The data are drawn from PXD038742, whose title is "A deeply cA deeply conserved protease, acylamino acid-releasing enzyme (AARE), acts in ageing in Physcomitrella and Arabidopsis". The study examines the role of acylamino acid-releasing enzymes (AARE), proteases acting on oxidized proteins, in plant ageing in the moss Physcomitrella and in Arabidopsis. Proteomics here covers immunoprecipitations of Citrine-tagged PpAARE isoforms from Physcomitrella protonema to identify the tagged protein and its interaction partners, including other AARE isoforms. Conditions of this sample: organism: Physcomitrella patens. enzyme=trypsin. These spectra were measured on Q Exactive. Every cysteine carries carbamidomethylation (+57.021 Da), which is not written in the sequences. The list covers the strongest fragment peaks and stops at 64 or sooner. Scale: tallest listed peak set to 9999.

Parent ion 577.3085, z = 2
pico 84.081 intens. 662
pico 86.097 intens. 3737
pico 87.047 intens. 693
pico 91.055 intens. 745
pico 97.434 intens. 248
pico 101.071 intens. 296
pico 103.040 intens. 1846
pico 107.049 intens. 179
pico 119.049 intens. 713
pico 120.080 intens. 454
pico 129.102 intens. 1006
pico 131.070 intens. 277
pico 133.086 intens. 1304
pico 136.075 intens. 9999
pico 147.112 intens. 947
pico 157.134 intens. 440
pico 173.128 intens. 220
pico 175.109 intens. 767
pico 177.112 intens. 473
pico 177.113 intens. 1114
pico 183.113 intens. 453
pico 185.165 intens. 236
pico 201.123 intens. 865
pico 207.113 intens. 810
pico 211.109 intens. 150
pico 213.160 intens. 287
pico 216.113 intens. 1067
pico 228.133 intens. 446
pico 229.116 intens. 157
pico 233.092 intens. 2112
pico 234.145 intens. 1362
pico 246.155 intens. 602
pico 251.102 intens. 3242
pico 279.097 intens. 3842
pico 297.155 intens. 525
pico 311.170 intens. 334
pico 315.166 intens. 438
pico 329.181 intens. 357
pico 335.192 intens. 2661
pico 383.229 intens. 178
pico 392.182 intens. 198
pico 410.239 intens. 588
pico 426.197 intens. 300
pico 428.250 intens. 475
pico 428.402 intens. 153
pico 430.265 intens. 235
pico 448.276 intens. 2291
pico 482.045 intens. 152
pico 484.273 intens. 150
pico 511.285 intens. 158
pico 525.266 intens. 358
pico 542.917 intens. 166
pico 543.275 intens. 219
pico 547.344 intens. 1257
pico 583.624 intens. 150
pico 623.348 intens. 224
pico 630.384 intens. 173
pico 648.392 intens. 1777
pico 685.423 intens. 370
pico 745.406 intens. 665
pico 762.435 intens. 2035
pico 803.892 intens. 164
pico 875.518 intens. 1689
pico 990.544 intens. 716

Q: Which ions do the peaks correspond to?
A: {"K-NH3 immonium": 84.08, "L/I immonium": 86.10, "y1-H2O": 129.10, "Y immonium": 136.08, "y1": 147.11, "int. TV-CO": 173.13, "int. TV-H2O": 183.11, "int. VI-CO": 185.17, "int. TV": 201.12, "int. VI": 213.16, "int. LN": 228.13, "int. DL": 229.12, "y2": 234.15, "a2": 251.10, "b2": 279.10, "int. NTV-H2O": 297.16, "int. LNT-H2O": 311.17, "int. NTV": 315.17, "int. LNT": 329.18, "y3": 335.19, "b3": 392.18, "int. LNTV": 428.25, "y4-H2O": 430.27, "y4": 448.28, "y5": 547.34, "y6-H2O": 630.38, "y6": 648.39, "y7-NH3": 745.41, "y7": 762.44, "y8": 875.52, "y9": 990.54}

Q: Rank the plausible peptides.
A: YDLNTVITSK - 0.99

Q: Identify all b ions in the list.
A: b2 and b3.